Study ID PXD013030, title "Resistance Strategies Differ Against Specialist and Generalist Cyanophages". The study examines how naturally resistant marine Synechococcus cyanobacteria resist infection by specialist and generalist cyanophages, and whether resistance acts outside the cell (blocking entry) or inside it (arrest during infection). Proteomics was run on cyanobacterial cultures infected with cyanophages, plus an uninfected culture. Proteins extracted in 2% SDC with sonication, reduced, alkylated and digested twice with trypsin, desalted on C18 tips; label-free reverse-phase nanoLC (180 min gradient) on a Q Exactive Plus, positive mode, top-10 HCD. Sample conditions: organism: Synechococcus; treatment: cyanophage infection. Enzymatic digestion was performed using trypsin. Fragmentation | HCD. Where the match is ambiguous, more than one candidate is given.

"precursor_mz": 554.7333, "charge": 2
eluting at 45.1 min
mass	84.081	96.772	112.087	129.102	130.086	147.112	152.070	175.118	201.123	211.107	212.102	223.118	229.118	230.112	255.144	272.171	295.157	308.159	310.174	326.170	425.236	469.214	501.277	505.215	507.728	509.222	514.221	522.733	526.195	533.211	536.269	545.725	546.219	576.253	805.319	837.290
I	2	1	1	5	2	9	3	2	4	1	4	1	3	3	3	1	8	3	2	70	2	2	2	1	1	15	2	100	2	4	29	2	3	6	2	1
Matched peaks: y1 +R at 175.12; y2 +P at 272.17; y5 +GC(cam)S at 576.25; y7 +ND at 805.32; b4 at 533.21; b7 +GC(cam)S at 837.29; y2-NH3 at 255.14; b4-CH4SO at 469.21; a4 at 505.22; prec-CH4SO++ at 522.73; prec-H2O++ at 545.73; prec-NH3++ at 546.22; immonium R-NH3 at 112.09
Candidates:
* M(ox)RNDGC(cam)SPR, probability 0.80
Observed mass: 1107.452 Da